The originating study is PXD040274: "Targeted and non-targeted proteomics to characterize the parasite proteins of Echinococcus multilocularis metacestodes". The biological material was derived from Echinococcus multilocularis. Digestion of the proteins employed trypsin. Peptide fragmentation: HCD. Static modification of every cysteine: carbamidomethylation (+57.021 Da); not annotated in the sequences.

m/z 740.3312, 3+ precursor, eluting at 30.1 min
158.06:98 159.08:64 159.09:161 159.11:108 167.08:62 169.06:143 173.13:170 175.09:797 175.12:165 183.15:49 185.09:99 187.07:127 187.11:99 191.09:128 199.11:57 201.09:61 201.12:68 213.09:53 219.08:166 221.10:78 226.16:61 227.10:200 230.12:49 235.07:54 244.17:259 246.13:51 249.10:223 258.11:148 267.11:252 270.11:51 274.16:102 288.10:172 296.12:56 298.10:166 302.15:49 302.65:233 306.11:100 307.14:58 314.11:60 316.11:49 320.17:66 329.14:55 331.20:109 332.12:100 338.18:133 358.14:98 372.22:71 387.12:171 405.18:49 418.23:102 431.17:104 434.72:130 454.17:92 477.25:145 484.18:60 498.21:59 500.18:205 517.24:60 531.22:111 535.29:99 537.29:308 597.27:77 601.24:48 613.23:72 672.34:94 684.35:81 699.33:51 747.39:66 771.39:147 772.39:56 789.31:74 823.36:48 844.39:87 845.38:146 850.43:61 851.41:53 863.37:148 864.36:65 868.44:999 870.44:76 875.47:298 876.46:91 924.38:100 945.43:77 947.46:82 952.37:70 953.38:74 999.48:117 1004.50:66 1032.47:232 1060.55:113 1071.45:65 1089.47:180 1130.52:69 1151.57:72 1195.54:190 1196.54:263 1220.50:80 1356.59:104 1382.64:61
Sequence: EHPLPCEPEMMPSFPQHR
Confidence: 99%
Lower-ranked matches: none found
Calculated mass: 2217.9758 Da
Source protein: Cyclin dependent kinase 10 (EmuJ_000724700, A0A068YBL3)
Location: 321-338
Neutral mass: 2217.972 Da
Peak annotations:
868.44  y7
537.29  y4
267.11  b2
249.10  b2-H2O
1089.47  b9
175.12  y1
863.37  b7
771.39  y6
477.25  b4
434.72  y7 2+
999.48  y8
358.14  internal PEM
684.35  y5
1220.50  b10
597.27  internal PLPCE
613.23  internal PCEPE
1130.52  y9
1071.45  b9-H2O
850.43  y7-H2O
851.41  y7-NH3
823.36  y13 2+